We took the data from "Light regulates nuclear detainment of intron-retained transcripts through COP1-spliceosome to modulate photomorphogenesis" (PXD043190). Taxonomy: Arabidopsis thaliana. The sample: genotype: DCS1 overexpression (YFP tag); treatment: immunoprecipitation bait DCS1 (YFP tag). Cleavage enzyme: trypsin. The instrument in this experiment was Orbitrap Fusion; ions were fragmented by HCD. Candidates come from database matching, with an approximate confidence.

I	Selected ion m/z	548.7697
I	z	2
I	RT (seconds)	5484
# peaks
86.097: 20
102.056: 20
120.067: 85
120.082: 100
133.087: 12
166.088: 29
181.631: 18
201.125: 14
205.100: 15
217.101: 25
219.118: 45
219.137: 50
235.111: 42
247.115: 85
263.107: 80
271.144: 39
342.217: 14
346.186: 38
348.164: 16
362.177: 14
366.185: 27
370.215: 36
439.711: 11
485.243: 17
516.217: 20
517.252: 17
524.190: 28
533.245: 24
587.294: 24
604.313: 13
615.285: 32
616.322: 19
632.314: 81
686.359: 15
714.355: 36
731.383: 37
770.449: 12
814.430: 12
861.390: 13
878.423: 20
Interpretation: FDVGNVVM[+15.9949]VT
Certainty: 99%
Modifications: oxidation on M8; Elemental formula: C48H77N11O16S; Monoisotopic mass: 1095.5270 Da; Bonds covered: 7 of 9; Specificity: one end was not made by the enzyme
Annotated peaks: 120.07 y1, 219.14 y2, 263.11 b2, 362.18 b3, 533.25 b5, 632.31 b6, 731.38 b7, 878.42 b8, 102.06 y1-H2O, 201.13 y2-H2O, 348.16 y3-H2O, 770.45 y8-CH4SO, 516.22 b5-NH3, 615.29 b6-NH3, 714.36 b7-NH3, 861.39 b8-NH3, 235.11 a2, 219.12 internal-VM[+15.9949]-CO, 247.12 internal-VM[+15.9949], 271.14 internal-VGN, 346.19 internal-VVM[+15.9949], 370.22 internal-VGNV, 120.08 imm. F